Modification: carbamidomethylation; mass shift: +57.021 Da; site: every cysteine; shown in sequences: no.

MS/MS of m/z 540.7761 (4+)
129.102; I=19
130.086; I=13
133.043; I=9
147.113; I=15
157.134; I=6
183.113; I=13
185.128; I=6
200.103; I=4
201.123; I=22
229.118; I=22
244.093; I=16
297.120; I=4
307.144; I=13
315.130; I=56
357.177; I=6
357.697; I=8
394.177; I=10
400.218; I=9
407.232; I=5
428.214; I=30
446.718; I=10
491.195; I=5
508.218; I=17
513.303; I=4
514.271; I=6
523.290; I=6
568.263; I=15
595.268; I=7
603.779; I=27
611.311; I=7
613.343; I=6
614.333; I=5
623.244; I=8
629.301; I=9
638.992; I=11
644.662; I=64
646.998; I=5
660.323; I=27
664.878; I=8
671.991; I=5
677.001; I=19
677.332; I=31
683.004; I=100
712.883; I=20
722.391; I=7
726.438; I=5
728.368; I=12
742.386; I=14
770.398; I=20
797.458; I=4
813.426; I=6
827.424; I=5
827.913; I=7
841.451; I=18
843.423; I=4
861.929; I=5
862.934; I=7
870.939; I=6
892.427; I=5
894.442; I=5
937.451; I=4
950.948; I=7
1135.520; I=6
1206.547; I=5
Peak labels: 129.102 = y1-H2O | 130.086 = y1-NH3 | 133.043 = immonium C(cam) | 147.113 = y1 | 157.134 = int. LA-CO | 185.128 = int. LA | 201.123 = a2 | 229.118 = b2 | 244.093 = int. NE | 297.120 = int. ANE-H2O | 307.144 = y2 | 315.130 = int. ANE | 357.177 = int. NEL | 394.177 = y3 | 428.214 = int. LANE | 446.718 = y7++ | 491.195 = y4-NH3 | 508.218 = y4 | 568.263 = y9++ | 595.268 = y10-NH3++ | 603.779 = y10++ | 614.333 = b5 | 623.244 = y5 | 644.662 = y17+++ | 660.323 = y11++ | 671.991 = b18+++ | 683.004 = y18+++ | 742.386 = b7 | 841.451 = b8 | 843.423 = y15-NH3++ | 892.427 = y7 | 1135.520 = y9 | 1206.547 = y10
Possible peptides:
#1 LDTQRGAVLANELRN[Deamidated]NSCK, probability 80%
#2 LDTQRGAVLANELRNN[Deamidated]SCK, probability 20%
These differ only in where the modification sits.
Species: Trichoplusia ni

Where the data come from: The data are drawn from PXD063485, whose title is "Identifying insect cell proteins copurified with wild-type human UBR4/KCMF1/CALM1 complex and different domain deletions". The analysed material came from Trichoplusia ni. Experimental condition: strain: High Five cells; material: purified recombinant human UBR4/KCMF1/CALM1 complex with copurified insect proteins; extract: HisTrap affinity and size-exclusion purification. Proteins were subjected to digestion with trypsin. Note that the data were acquired on Orbitrap Exploris 480 with HCD fragmentation.